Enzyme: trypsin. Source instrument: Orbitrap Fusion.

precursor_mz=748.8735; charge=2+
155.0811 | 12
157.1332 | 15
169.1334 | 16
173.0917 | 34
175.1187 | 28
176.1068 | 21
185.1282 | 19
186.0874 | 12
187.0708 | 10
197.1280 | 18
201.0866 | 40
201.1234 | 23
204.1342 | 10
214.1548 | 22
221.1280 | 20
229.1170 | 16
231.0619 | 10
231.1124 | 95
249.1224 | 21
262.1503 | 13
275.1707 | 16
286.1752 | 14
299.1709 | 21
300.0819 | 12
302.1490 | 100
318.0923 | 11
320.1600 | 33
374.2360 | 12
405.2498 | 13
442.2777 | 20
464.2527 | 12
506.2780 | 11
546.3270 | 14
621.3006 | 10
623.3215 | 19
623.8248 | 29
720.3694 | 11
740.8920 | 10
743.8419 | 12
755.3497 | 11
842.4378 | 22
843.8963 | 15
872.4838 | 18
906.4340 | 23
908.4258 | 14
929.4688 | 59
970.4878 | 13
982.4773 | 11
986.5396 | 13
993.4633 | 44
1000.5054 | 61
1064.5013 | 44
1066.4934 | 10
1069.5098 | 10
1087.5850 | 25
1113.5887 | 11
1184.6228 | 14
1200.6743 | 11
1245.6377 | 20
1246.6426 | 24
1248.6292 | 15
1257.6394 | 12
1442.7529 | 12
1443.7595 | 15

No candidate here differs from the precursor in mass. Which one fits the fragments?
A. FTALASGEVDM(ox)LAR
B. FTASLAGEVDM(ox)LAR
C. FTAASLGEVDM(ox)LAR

Answer: A
Counting the matched b and y ions gives 10 for A, 8 for B and 8 for C.

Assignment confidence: very strong, 99%
Fragment annotation: 302.1490 = b3-H2O, 231.1124 = b2-H2O, 1000.5054 = y10-CH4SO, 929.4688 = y9-CH4SO, 993.4633 = y9, 1064.5013 = y10, 320.1600 = b3, 175.1187 = y1, 906.4340 = y8, 842.4378 = y8-CH4SO, 249.1224 = b2, 221.1280 = a2, 442.2777 = y4-CH4SO, 1248.6292 = y12, 1184.6228 = y12-CH4SO, 286.1752 = int(TAL), 1113.5887 = y11-CH4SO, 506.2780 = y4, 720.3694 = y6, 621.3006 = y5